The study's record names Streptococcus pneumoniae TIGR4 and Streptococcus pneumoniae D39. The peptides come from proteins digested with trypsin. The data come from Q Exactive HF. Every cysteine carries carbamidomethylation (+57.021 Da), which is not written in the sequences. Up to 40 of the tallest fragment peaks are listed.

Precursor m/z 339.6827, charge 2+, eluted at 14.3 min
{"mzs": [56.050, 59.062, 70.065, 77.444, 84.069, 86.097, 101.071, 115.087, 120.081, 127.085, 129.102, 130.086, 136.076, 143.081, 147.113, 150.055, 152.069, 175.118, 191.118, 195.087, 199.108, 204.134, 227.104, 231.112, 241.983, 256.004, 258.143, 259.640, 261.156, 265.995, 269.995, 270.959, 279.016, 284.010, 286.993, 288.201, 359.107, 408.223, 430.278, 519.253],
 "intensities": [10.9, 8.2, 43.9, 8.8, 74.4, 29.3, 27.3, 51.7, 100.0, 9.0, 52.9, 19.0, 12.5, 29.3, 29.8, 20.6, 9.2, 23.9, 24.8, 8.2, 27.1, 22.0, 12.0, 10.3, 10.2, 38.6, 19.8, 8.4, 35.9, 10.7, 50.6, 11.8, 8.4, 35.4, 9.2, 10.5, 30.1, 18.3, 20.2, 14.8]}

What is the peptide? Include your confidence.
- AAQFGGK: 0.98

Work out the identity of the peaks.
147.113 [y1]; 204.134 [y2]; 261.156 [y3]; 408.223 [y4]; 143.081 [b2]; 129.102 [y1-H2O]; 130.086 [y1-NH3]; 519.253 [y5-NH3]; 115.087 [a2]; 101.071 [imm Q]; 120.081 [imm F]

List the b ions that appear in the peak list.
b2.